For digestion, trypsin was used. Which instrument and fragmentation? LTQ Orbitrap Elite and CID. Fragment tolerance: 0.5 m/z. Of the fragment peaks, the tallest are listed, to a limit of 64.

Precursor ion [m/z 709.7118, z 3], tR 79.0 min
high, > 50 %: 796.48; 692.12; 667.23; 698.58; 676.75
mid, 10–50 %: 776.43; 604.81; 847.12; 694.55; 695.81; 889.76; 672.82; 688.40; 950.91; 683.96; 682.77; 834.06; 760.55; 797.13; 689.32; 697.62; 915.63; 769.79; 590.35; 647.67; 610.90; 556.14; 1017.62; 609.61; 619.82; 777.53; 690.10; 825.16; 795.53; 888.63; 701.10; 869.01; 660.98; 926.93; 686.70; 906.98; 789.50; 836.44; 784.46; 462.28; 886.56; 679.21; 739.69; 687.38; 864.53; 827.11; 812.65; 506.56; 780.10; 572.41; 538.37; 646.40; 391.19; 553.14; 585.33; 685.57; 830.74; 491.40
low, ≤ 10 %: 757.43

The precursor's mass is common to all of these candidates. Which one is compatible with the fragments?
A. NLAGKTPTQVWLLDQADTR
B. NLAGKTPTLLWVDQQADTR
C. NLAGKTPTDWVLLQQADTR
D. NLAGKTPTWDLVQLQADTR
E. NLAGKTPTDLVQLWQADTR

NLAGKTPTDLVQLWQADTR, labeled E. In terms of matched b and y ions, the counts are 11 for A, 12 for B, 11 for C, 11 for D and 18 for E.

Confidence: firm
Assigned peaks:
mz,ion
391.19,y3
462.28,y4
506.56,b10++
556.14,b11++
572.41,y5-H2O
590.35,y5
672.82,y11++
676.75,b13++
769.79,b14++
776.43,y6
777.53,y6 M+1
886.56,y15++
889.76,y7
926.93,b17++
950.91,y17++
1017.62,y8